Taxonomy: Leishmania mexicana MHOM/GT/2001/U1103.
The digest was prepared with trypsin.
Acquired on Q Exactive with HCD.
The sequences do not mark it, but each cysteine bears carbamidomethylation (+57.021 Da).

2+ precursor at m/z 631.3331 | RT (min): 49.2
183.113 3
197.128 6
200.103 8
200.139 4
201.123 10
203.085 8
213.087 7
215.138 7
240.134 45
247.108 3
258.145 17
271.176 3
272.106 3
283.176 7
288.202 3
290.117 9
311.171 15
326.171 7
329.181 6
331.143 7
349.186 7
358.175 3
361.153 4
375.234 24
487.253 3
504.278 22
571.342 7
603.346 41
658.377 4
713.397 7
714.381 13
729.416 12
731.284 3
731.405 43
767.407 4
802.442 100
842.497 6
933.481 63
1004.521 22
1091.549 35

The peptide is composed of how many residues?
12 residues long.

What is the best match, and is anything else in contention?
GLSAMAQVESLR [confident]

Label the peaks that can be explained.
183.113 (internal LS-H2O) | 200.103 (internal AQ) | 201.123 (internal LS) | 203.085 (internal AM) | 240.134 (b3-H2O) | 258.145 (b3) | 271.176 (y2-NH3) | 272.106 (internal SAM-H2O) | 288.202 (y2) | 290.117 (internal SAM) | 311.171 (b4-H2O) | 329.181 (b4) | 331.143 (internal MAQ) | 361.153 (internal SAMA) | 375.234 (y3) | 487.253 (y4-NH3) | 504.278 (y4) | 603.346 (y5) | 713.397 (y6-H2O) | 714.381 (y6-NH3) | 731.405 (y6) | 802.442 (y7) | 933.481 (y8) | 1004.521 (y9) | 1091.549 (y10)

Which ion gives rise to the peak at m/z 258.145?
The peak at m/z 258.145 is the ion b3, which here means the first 3 residues (GLS), charge 1+.

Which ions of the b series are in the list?
b3 and b4.